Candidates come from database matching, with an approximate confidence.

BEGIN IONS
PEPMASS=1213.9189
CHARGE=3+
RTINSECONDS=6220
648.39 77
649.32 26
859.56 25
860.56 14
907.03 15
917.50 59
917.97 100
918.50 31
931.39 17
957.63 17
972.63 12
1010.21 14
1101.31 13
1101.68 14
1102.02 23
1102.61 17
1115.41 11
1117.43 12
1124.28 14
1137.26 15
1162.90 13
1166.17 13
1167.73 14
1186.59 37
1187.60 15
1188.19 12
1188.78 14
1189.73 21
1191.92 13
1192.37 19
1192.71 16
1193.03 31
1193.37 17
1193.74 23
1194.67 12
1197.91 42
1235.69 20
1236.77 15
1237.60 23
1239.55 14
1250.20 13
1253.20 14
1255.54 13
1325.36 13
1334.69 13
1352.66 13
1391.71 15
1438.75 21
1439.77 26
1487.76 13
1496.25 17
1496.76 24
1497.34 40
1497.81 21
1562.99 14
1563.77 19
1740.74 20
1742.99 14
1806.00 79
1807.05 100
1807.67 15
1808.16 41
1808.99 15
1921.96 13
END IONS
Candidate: [+304.2071]-EVDPLVYN[+0.9840]MSHEDPGNVSYSEIGGLSEQIR
Probability: 80%
Marked peaks: 648.39 b3; 649.32 b3 M+1; 859.56 y8; 917.97 b13(2+); 957.63 b6; 972.63 y9; 1101.68 y10; 1102.02 b17(2+); 1102.61 b7-H2O; 1235.69 b8; 1236.77 b8 M+1; 1334.69 b21(2+) or y12-NH3; 1438.75 y13; 1487.76 y27-H2O(2+); 1496.76 y27(2+); 1806.00 y17

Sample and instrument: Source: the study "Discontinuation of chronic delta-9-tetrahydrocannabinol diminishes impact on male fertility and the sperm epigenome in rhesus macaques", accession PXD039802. Taxonomy: Macaca mulatta. Adult male rhesus macaques consumed daily THC edibles with stepwise dose increases, then stopped THC; each animal served as its own control. Seminal fluid was sampled before THC, at moderate and heavy THC doses, and after discontinuation, and compared by TMT quantitative proteomics. Experimental condition: run type: fraction series; material: seminal fluid; mixed conditions: pre-THC, moderate THC, heavy THC and post-discontinuation samples plus pooled reference. The enzyme used for digestion was trypsin. Which instrument? Orbitrap Fusion. Fragment tolerance: 0.5 m/z.